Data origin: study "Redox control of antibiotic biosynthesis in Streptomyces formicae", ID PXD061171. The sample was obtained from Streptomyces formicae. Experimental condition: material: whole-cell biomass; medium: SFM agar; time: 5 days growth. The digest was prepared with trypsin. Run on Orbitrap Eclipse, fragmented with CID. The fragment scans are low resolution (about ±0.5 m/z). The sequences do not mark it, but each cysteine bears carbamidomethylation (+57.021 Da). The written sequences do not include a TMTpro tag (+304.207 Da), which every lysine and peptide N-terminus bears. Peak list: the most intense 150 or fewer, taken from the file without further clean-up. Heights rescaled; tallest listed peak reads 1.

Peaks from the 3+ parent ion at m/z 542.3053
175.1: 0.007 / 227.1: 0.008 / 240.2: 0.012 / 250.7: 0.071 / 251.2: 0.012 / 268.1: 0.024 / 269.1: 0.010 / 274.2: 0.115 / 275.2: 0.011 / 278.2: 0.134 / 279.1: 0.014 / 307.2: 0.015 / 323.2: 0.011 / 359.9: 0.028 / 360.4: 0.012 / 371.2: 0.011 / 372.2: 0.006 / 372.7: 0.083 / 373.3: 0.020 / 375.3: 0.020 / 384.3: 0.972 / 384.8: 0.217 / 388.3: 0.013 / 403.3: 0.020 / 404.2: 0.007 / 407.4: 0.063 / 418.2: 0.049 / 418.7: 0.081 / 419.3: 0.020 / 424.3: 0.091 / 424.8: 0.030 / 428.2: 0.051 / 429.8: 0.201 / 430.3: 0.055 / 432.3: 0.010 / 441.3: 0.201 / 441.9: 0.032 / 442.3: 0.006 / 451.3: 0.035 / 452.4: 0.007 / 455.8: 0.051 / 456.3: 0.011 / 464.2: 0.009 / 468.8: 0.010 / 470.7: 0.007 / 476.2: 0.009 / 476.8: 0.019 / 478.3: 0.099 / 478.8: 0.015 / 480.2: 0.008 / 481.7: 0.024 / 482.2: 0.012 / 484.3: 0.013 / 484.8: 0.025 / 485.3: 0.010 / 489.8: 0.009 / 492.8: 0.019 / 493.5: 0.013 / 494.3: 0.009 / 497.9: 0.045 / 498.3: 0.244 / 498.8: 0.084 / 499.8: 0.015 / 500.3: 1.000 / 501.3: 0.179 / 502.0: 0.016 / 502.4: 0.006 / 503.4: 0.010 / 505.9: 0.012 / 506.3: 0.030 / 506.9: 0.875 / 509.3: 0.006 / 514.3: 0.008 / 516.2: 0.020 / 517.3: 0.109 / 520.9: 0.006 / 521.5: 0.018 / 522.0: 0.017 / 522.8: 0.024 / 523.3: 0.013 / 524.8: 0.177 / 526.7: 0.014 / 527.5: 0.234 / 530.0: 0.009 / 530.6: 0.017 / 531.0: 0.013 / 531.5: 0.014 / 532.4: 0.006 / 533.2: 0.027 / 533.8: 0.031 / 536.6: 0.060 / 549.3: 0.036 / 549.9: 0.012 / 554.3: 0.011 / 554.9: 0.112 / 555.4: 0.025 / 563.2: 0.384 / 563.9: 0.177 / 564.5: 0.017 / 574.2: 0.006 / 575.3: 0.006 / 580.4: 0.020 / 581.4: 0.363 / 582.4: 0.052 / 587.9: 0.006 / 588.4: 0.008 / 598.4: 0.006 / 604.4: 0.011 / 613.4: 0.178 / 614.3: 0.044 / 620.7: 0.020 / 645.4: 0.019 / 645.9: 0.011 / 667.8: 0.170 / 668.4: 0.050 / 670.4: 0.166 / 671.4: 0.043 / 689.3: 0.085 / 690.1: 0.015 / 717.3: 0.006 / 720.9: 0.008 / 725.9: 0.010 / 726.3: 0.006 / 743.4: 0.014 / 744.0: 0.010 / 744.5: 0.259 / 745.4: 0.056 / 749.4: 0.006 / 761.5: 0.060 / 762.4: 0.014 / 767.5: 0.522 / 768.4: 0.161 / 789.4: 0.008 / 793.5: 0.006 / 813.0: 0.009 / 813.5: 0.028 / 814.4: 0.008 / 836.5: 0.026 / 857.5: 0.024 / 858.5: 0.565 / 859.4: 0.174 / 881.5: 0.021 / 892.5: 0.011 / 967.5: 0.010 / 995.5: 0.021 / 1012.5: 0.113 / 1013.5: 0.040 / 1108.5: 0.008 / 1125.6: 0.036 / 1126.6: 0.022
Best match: LYYNPGLPEVR (0.99)
Modifications: only the fixed ones
Elemental formula: C70[13C]7H118N16[15N]2O20
Mass error: -0.3 ppm
Precursor neutral mass: 1623.894 Da
Interpreted peaks:
y4 500.3
y7 2+ 384.3
b6 2+ 506.9
b4 858.5
y7 767.5
b7 2+ 563.2
b2 581.4
b3 744.5
b4 2+ 429.8
y8 2+ 441.3
y4 isotope 501.3
y5 613.4
b4 isotope 859.4
b9-H2O 2+ or b9-NH3 2+ 667.8
y6 670.4
y7 isotope 768.4
y2 274.2
b6 1012.5
b5 2+ 478.3
b3 2+ 372.7
y4 2+ 250.7
b3 isotope 745.4
b2 isotope 582.4
b1 418.2
b6-H2O 2+ 497.9
y5 isotope 614.3
y6 isotope 671.4
b6 isotope 1013.5
b7 1125.6
y9 2+ 522.8
b7 isotope 1126.6
b6-NH3 995.5
y8 881.5
y7-H2O 2+ 375.3